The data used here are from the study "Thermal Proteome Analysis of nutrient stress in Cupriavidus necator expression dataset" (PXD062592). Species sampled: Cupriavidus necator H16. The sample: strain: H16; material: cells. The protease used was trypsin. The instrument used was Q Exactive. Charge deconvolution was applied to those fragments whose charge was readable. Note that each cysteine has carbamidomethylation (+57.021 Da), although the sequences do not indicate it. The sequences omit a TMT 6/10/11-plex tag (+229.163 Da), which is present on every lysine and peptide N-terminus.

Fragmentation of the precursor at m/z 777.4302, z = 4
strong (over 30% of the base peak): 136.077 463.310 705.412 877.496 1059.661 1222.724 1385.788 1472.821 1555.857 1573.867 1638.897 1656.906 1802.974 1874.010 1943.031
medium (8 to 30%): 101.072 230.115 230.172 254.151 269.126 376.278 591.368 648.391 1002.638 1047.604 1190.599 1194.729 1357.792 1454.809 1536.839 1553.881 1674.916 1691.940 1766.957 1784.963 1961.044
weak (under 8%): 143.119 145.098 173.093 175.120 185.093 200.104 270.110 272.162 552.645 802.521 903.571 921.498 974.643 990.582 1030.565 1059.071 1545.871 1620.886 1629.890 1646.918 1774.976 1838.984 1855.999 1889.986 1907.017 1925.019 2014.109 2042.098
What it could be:
1. SKGATVGYYSTTQASVGLTAGGQSK [confident]
PTMs: only the fixed ones | Molecular formula: C127[13C]12H227N32[15N]3O44 | Calculated monoisotopic mass: 3105.6915 Da | Mass error: +0.1 ppm | Bond coverage: 20 of 24 | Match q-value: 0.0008 | Protein: Ysc84 actin-binding domain-containing protein (H16_A0495, Q0KEC6) | Protein positions: 95-119 | Neutral mass: 3105.692 Da
Explained peaks: 1222.724 (b8), 1385.788 (b9), 705.412 (y5), 1656.906 (b12-H2O), 1472.821 (b10), 1555.857 (b11-H2O), 1059.661 (b7), 1874.010 (b14), 463.310 (y2), 136.077 (immonium Y), 1943.031 (b15-H2O), 1573.867 (b11), 877.496 (y7), 1802.974 (b13), 648.391 (y4), 376.278 (y1), 1674.916 (b12), 1454.809 (b10-H2O), 230.172 (cleaved tag), 1047.604 (y9), 1784.963 (b13-H2O), 1961.044 (b15), 1002.638 (b6), 1194.729 (a8), 591.368 (y3), 101.072 (immonium Q), 230.115 (internal TQ), 254.151 (internal ATV-H2O), 1357.792 (a9), 1059.071 (b17²⁺), 903.571 (b5), 1774.976 (a13), 1545.871 (a11), 1646.918 (a12), 1855.999 (b14-H2O), 272.162 (internal ATV), 173.093 (internal AT), 990.582 (y8), 974.643 (a6), 2042.098 (b16-H2O), 802.521 (b4), 1030.565 (b16²⁺), 145.098 (internal AT-CO), 200.104 (internal QA)